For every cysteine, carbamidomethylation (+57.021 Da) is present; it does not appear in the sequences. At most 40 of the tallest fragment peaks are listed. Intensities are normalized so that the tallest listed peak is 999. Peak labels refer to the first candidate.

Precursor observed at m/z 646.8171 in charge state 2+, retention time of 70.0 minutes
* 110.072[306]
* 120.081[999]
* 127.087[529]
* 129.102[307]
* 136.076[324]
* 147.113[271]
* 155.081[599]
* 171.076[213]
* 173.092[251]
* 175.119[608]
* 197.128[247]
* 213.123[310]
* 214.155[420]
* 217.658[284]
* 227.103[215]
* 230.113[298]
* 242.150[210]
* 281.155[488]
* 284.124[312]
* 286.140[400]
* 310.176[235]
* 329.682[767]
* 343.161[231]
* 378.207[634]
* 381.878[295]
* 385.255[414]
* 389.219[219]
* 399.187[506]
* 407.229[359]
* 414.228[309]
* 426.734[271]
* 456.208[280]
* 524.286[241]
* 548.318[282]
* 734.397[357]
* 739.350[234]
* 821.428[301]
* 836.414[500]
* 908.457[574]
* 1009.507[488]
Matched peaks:
127.087	a2
136.076	imm Y
155.081	b2
175.119	y1
284.124	b3
385.255	y3
548.318	y4
734.397	y5
821.428	y6
908.457	y7
1009.507	y8
Potential peptides:
  GPETSSWYPIR 0.99
Mods: none
Calculated monoisotopic mass: 1291.6197 Da
Bonds covered: 8 of 10
Organism: Phaffia rhodozyma
Stretches of unproven order: G1-P2, P9-I10

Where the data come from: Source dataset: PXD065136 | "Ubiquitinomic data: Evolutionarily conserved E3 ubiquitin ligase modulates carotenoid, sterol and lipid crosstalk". Sampled organism(s): Phaffia rhodozyma. The proteins were cleaved with trypsin. The fragmentation method was HCD, and the measurements were made on Q Exactive HF-X.